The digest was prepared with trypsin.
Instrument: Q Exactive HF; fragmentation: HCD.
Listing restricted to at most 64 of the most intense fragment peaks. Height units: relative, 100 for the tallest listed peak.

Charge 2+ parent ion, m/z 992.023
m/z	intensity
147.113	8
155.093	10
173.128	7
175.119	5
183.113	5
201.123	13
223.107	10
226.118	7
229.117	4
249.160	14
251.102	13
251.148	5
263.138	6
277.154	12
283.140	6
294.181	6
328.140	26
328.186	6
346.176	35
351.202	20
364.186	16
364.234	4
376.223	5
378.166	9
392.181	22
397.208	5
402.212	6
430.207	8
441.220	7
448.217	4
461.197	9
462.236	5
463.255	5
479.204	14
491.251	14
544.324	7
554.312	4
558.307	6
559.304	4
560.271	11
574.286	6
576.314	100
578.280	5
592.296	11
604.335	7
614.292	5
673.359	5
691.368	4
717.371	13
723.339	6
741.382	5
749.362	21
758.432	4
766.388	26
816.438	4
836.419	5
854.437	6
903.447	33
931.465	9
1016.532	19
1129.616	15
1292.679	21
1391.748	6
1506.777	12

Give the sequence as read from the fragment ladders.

The uncharged mass of the precursor at m/z 992.023 (2+) is 1982.031 Da.

In the y series, reading runs from the C-terminus and begins at water plus a proton (19.018):
y1 147.113: +128.095 = K
y2 294.181: +147.068 = F
y3 351.202: +57.021 = G
y5 576.314: +225.112 = a gap that may be P + Q (this step gives no order)
y6 766.388: +190.074 = W(+3.99)
y7 903.447: +137.059 = H
y8 1016.532: +113.085 = L/I
y9 1129.616: +113.084 = L/I
y10 1292.679: +163.063 = Y
y11 1391.748: +99.069 = V
y12 1506.777: +115.029 = D
From the end of the y ladder to the whole peptide (MH+): 476.26 = an unresolved gap

With a proton (1.007) as the starting point, the b ladder from the N-terminus reads:
b2 201.123: +200.116 = a gap that may be L/I + S, or T + V (this step gives no order)
b3 364.186: +163.063 = Y
b5 592.296: +228.110 = a gap that may be D + L/I, or E + V, or M + P (this step gives no order)
b6 691.368: +99.072 = V
b7 854.437: +163.069 = Y

Given the precursor mass, the b ion at 364.186 and the y ion at 1506.777 break bonds that are 113.08 apart: L/I

These singly charged ions give only part of the sequence: <gap 200.116>YLDVYLLHW[+3.9949]<gap 225.112>GFK. Mass does not tell L from I, so L stands for either.

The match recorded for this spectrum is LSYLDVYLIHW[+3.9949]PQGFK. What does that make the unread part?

LS weighs 200.116, for the gap of 200.116.
PQ weighs 225.111, for the gap of 225.112.
Total: 1982.030 Da calculated, 1982.031 Da from the precursor.

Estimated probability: 90%
Interpreted peaks: 147.113 is y1, 294.181 is y2, 351.202 is y3, 576.314 is y5, 766.388 is y6, 903.447 is y7, 1016.532 is y8, 1129.616 is y9, 1292.679 is y10, 1391.748 is y11, 1506.777 is y12, 201.123 is b2, 364.186 is b3, 592.296 is b5, 691.368 is b6, 854.437 is b7, 277.154 is y2-NH3, 462.236 is y4-NH3, 749.362 is y6-NH3, 183.113 is b2-H2O, 346.176 is b3-H2O, 574.286 is b5-H2O, 673.359 is b6-H2O, 836.419 is b7-H2O, 173.128 is a2, 223.107 is internal SY-CO, 226.118 is internal PQ, 229.117 is internal LD, 251.102 is internal SY, 263.138 is internal VY, 283.140 is internal PQG, 328.140 is internal HW[+3.9949], 328.186 is internal LDV, 364.234 is internal LIH, 376.223 is internal VYL, 378.166 is internal DVY, 392.181 is internal YLD, 430.207 is internal PQGF, 491.251 is internal YLDV, 554.312 is internal LIHW[+3.9949]